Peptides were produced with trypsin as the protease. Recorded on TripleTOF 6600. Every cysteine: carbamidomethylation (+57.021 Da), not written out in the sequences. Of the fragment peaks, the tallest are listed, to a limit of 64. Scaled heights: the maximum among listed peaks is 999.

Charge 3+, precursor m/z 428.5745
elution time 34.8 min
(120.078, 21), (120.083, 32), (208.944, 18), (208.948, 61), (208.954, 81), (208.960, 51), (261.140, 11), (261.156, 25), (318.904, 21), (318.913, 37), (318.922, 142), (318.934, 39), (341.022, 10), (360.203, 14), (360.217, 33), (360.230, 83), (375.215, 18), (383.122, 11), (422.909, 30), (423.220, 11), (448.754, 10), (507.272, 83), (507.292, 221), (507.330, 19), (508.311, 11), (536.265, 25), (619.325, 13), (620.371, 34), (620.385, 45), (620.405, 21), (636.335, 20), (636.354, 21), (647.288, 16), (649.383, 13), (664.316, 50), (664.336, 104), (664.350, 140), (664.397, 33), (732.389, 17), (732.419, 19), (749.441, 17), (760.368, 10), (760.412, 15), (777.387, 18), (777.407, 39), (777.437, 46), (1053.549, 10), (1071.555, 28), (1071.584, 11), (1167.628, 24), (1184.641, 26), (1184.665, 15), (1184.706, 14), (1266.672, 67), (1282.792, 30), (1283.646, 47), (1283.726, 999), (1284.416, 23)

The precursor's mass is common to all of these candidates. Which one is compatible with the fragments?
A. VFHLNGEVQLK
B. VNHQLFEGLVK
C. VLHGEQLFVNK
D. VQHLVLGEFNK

Answer: C

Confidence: confident, 99%
Explained peaks: 120.083 [Imm-F], 261.156 [y2], 360.230 [y3], 507.292 [y4], 620.371 [y5], 664.336 [b6], 760.412 [b7-NH3], 777.437 [b7], 1053.549 [y9-H2O], 1071.555 [y9], 1167.628 [y10-NH3], 1184.641 [y10]